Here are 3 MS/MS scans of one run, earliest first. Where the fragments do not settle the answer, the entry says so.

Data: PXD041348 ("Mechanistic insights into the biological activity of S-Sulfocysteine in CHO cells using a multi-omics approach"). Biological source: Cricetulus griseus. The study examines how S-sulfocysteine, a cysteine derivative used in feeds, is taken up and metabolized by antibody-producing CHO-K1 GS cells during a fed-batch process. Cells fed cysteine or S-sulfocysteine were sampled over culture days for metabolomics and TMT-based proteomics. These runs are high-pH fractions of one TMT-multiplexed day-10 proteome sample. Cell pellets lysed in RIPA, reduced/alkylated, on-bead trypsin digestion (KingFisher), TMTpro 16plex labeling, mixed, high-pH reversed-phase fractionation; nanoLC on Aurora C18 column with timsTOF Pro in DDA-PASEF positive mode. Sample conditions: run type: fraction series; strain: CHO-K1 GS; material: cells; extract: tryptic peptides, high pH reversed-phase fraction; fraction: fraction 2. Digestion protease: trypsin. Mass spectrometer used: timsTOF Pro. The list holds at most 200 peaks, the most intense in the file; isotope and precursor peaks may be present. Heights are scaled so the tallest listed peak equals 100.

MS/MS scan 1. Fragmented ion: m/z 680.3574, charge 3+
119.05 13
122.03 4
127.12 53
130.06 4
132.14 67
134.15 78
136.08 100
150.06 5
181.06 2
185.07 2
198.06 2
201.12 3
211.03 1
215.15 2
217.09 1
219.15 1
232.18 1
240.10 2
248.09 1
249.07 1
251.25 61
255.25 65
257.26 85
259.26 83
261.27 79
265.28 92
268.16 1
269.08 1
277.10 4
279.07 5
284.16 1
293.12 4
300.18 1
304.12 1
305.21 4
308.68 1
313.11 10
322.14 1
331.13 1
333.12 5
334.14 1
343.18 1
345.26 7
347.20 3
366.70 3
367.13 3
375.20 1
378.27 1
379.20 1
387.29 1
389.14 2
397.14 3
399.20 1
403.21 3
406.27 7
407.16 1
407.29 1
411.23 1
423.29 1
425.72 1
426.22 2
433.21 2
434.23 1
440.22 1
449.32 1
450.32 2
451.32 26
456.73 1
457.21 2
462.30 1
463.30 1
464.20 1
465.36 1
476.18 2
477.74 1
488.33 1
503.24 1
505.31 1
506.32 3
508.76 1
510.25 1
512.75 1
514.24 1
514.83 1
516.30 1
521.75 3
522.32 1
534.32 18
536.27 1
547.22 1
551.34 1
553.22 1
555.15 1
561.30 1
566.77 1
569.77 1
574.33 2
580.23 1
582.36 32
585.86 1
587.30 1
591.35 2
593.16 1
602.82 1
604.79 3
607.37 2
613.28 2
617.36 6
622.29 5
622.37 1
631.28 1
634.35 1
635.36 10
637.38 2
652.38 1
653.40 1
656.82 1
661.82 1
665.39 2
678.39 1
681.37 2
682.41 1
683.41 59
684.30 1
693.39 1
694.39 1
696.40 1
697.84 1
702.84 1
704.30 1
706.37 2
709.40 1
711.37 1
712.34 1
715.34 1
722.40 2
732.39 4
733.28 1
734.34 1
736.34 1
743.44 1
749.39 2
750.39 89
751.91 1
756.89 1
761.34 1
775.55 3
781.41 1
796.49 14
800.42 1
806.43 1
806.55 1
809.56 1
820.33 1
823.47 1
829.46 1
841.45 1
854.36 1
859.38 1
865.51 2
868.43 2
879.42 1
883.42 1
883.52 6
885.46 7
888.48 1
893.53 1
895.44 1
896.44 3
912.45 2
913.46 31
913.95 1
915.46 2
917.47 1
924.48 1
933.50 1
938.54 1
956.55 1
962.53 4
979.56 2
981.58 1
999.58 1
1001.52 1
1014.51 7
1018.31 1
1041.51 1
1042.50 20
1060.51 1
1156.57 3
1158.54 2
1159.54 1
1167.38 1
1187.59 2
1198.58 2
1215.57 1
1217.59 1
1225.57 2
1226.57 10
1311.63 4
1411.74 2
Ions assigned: 127.12 tag reporter; 132.14 tag reporter; 134.15 tag reporter; 136.08 imm Y; 378.27 a1; 433.21 internal SLTM; 451.32 y1; 506.32 a2; 516.30 b2-H2O; 534.32 b2; 582.36 y2; 607.37 a3; 617.36 b3-H2O; 635.36 b3; 665.39 y3-H2O; 683.41 y3; 722.40 a4; 732.39 b4-H2O; 750.39 b4; 796.49 y4; 865.51 y5-H2O; 883.52 y5; 885.46 a5; 895.44 b5-H2O; 896.44 b5-NH3; 913.46 b5; 979.56 y6-H2O; 1014.51 a6; 1042.50 b6; 1225.57 b8-H2O
Peptide: [+304.2071]-TQTDYENSLTMK[+304.2071] (secure)
Share of listed intensity explained: 47%; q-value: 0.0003

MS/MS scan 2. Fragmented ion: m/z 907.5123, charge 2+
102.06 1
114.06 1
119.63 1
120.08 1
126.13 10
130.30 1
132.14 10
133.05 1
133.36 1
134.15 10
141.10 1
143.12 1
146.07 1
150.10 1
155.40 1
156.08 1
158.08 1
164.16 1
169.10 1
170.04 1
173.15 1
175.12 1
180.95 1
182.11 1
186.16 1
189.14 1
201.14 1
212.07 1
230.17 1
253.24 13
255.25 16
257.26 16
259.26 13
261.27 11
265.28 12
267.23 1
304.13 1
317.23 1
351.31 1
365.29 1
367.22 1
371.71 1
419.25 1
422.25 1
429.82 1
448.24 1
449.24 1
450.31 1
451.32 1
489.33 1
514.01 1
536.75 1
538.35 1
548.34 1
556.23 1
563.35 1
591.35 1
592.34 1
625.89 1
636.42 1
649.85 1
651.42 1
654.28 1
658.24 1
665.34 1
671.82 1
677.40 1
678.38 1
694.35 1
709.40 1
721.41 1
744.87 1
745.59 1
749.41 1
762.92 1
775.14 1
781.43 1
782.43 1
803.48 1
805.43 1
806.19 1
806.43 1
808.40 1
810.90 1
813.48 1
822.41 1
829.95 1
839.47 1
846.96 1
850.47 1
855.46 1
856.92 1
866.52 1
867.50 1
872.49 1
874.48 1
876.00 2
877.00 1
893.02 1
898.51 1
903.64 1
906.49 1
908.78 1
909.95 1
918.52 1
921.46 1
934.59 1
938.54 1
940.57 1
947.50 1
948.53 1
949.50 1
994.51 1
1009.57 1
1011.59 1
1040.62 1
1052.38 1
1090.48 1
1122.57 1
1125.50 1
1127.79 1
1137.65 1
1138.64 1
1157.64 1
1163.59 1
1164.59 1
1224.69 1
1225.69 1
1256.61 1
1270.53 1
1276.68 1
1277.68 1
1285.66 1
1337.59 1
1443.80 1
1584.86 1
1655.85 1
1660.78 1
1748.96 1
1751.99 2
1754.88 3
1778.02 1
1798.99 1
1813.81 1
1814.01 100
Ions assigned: 126.13 tag reporter; 132.14 tag reporter; 134.15 tag reporter; 538.35 y2; 805.43 b5; 867.50 y5; 898.51 precursor-H2O++; 938.54 y6; 947.50 b7; 1009.57 y7; 1137.65 y8; 1138.64 y8 isotope; 1163.59 b9; 1164.59 b9 isotope; 1224.69 y9; 1225.69 y9 isotope; 1276.68 b10; 1277.68 b10 isotope; 1814.01 precursor
Peptide: [+304.2071]-DGISQAASEISK[+304.2071] (uncertain)

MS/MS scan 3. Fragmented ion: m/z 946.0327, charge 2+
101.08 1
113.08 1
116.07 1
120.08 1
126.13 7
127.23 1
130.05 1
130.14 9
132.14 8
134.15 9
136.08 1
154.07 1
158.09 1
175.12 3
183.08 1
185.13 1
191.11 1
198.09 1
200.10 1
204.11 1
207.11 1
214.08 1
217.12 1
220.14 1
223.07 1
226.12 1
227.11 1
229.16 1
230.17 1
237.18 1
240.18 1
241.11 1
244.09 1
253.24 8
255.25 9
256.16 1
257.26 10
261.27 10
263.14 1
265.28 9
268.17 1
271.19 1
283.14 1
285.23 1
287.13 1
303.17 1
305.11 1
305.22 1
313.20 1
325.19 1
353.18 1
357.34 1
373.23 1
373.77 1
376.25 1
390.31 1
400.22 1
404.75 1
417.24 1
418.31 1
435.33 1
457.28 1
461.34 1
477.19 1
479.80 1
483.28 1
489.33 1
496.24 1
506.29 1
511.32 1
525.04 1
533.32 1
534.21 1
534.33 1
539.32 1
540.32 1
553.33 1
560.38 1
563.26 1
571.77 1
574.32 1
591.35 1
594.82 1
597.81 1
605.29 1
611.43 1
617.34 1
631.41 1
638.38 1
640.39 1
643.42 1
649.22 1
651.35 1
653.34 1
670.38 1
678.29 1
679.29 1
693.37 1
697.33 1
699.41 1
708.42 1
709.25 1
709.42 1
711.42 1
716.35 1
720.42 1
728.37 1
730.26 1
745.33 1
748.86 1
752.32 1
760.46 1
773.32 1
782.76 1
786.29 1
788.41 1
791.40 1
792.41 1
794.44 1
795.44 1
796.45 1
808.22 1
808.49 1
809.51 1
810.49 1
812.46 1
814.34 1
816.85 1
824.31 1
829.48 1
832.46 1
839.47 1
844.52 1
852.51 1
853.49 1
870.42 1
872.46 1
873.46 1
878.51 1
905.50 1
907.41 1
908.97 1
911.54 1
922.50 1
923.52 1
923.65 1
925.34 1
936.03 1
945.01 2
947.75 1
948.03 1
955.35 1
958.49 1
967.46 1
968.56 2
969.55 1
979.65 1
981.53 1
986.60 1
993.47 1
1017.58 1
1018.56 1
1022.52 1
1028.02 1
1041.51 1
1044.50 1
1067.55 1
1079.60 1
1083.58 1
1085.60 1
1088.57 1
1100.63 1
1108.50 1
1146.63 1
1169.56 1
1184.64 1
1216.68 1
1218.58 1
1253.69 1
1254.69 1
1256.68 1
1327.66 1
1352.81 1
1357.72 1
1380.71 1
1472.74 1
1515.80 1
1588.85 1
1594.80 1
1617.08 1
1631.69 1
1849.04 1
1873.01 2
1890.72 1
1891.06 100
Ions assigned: 126.13 tag reporter; 130.14 tag reporter; 132.14 tag reporter; 134.15 tag reporter; 136.08 imm Y; 158.09 y1-NH3; 175.12 y1; 287.13 y2-NH3; 305.22 intact tag; 376.25 b1; 400.22 y3-NH3; 417.24 y3; 511.32 a2; 539.32 b2; 540.32 b2 isotope; 638.38 b3; 808.49 b5; 812.46 y7; 905.50 b6-H2O; 911.54 y8; 923.52 b6; 968.56 y9; 1079.60 b8; 1083.58 y10; 1253.69 y12; 1254.69 y12 isotope; 1515.80 y14; 1891.06 precursor
Peptide: [+304.2071]-AYVAVDGVPQGILER (uncertain)
Likely interfering peptide: [+304.2071]-ALAAQNIVEDMEQR, 2+, precursor 946.50. Ions: 489.33 b2; 560.38 b3; 563.26 y4; 631.41 b4; 678.29 y5; 986.60 b7